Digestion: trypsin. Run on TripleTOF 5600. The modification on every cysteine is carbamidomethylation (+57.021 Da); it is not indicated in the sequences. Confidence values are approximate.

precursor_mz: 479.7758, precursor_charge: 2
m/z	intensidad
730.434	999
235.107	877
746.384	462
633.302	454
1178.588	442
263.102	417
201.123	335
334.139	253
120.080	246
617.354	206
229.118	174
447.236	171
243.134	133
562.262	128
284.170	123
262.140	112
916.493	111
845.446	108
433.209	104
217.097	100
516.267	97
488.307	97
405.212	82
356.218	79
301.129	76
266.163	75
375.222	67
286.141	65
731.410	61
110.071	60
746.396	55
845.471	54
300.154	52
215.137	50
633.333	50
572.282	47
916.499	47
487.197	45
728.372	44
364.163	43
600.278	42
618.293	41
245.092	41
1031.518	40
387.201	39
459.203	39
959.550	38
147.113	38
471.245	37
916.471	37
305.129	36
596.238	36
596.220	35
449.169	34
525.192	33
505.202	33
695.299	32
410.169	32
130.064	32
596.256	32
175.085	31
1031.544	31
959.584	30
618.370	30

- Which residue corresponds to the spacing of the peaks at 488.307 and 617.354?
  The spacing of 129.047 matches glutamate (E), whose residue mass is 129.043.

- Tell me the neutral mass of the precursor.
  957.537 Da, the result of (m/z minus 1.00728) times 2.

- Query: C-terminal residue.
  It is lysine (K).

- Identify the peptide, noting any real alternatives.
  DILELIDK - almost certain, 99%

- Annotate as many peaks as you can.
  730.43 is y6, 201.12 is a2, 617.35 is y5, 229.12 is b2, 262.14 is y2, 488.31 is y4, 356.22 is int(ILE), 375.22 is y3, 147.11 is y1, 471.25 is b4